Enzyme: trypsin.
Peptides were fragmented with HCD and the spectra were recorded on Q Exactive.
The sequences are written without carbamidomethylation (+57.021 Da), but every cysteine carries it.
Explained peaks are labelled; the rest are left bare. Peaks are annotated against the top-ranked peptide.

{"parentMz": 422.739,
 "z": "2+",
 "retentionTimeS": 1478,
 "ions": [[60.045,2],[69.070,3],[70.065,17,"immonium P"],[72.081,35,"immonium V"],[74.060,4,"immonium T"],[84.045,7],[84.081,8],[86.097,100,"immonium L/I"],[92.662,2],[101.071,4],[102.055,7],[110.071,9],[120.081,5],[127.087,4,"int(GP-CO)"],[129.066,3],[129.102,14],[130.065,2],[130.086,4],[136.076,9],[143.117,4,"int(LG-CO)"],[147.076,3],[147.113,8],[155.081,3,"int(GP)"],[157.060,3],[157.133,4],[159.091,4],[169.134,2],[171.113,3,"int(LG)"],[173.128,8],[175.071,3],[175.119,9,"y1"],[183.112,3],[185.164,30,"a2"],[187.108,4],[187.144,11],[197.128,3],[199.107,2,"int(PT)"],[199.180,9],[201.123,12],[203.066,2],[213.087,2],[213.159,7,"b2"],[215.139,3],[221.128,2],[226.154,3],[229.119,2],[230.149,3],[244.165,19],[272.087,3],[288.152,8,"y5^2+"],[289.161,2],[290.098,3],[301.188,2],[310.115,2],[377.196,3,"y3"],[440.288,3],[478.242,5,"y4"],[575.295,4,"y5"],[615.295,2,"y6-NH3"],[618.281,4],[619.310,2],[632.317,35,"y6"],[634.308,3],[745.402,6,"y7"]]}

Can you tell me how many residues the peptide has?
It contains 8 residues.

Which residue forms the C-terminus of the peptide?
R, that is, arginine.

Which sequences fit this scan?
VLGPTAMR (prob. 0.99)